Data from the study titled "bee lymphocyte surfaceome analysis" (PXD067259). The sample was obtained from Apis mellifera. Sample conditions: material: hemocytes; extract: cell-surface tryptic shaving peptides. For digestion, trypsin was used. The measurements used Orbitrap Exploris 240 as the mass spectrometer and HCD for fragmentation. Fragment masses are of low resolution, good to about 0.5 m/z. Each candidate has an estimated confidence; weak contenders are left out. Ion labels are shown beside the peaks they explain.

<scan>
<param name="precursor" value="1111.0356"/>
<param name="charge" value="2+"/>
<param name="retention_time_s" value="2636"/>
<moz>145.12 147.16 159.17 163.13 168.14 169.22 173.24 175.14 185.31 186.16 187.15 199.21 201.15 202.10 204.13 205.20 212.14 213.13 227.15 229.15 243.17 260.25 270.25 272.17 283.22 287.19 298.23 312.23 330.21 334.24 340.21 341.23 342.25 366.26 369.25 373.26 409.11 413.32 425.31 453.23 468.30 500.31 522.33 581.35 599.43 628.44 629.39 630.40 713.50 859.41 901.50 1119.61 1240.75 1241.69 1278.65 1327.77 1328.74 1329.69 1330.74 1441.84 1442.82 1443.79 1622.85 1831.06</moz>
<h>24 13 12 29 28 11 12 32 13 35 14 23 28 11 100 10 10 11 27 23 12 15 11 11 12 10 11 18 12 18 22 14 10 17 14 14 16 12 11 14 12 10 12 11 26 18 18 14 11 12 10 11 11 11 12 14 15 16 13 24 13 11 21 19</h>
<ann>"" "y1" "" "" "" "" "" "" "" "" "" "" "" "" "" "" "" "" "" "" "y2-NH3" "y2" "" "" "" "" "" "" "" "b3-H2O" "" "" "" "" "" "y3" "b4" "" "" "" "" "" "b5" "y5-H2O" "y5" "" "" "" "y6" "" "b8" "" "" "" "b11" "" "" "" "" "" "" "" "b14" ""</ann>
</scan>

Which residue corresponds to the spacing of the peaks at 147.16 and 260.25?
The spacing comes out at 113.09. That corresponds to leucine or isoleucine (L/I), residue mass 113.08.

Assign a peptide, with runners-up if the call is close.
STYGLLEHFDDTENPELLK (very high, 99%)

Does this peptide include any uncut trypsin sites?
It has none.